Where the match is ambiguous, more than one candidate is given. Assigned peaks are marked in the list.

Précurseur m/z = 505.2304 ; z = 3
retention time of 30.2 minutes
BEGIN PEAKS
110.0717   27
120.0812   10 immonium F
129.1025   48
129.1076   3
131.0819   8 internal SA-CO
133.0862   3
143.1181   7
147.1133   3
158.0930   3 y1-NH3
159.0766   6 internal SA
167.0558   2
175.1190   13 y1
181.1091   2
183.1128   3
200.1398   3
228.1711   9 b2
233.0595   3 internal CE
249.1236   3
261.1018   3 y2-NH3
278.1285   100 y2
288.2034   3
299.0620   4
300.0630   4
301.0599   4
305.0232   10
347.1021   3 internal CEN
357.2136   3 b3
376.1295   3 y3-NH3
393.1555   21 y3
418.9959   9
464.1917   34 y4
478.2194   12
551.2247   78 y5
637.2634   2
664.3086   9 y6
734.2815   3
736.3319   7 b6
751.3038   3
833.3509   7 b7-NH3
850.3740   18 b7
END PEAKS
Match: VKEFCENLSADCR
Confidence: 98%
Theoretical neutral mass: 1512.6701 Da; Error: -0.5 ppm; Explained intensity: 68%; Backbone bonds with an ion: 9 of 12; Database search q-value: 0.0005; Observed mass: 1512.669 Da

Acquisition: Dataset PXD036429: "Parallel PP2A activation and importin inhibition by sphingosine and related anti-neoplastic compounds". The sample is from Mus musculus. Recorded for this sample: material: recombinant PPP2R1A protein; treatment: 893-diazirine UV crosslinking; dose: 10 µM probe. Proteins were cut into peptides with trypsin. Spectra were recorded on Q Exactive HF using HCD fragmentation.